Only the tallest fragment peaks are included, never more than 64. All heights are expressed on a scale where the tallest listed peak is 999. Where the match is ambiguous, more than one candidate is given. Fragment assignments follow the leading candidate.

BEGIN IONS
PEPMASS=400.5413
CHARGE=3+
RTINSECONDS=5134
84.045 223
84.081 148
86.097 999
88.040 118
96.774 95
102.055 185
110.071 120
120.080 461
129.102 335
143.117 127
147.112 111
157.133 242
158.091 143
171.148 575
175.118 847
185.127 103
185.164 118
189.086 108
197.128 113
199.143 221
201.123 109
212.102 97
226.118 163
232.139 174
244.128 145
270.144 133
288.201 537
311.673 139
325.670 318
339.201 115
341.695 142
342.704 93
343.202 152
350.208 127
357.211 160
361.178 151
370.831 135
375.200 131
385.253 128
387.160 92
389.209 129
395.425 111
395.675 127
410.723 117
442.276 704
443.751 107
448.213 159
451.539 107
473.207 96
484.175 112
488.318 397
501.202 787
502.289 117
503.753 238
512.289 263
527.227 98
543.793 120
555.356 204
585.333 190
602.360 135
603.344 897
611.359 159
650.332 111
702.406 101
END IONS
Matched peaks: [(175.118, "y1"), (288.201, "y2"), (488.318, "y4"), (602.360, "y5"), (350.208, "y6++"), (387.160, "b3"), (501.202, "b4"), (158.091, "y1-NH3"), (585.333, "y5-NH3"), (341.695, "y6-NH3++"), (484.175, "b4-NH3"), (88.040, "a1"), (473.207, "a4"), (86.097, "immonium L/I")]
ID: DRDNPNSLIR (prob. 99%)
Modifications: none | Molecular formula: C48H82N18O18 | Theoretical neutral mass: 1198.6054 Da | Precursor mass error: -2.8 ppm | Measured neutral mass: 1198.602 Da | Order taken from the database: D1-D3, S7-L8

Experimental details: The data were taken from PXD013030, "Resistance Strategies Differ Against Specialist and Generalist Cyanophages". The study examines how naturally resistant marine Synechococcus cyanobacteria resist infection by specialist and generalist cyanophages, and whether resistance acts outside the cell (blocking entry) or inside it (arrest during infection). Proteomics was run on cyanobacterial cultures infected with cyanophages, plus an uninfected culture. Experimental condition: organism: Synechococcus; treatment: cyanophage infection. Digestion protease: trypsin. Peptides were fragmented with HCD and the spectra were recorded on Q Exactive.